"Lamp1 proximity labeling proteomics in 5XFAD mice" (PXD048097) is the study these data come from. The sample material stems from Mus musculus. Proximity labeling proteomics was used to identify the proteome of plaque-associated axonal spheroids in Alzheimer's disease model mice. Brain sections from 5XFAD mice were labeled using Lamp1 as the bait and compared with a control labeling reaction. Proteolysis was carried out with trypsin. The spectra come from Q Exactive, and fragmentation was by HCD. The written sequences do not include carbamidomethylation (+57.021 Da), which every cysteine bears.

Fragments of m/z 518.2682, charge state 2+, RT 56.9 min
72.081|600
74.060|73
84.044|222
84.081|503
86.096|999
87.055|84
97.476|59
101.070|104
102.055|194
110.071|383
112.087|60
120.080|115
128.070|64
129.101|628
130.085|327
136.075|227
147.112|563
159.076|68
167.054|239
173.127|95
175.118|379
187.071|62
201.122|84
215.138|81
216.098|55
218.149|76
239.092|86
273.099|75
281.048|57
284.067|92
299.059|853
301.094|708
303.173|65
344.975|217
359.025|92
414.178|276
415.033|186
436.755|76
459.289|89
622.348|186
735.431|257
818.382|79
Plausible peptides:
- M[Dioxidation]HLYLGAAK, 90%
Modified residues: dioxidation on M1 | Mass error: -0.1 ppm | Matched intensity: 56% | Bond coverage: 5 of 8 | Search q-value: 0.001 | Precursor neutral mass: 1034.522 Da
Matched peaks: y1 147.112, y2 218.149, y5 459.289, y6 622.348, y7 735.431, b2 301.094, b3 414.178, b7 818.382, y1-H2O 129.101, y1-NH3 130.085, y2-NH3 201.122, a2 273.099, imm K-NH3 84.081, imm L/I 86.096, imm H 110.071, imm Y 136.075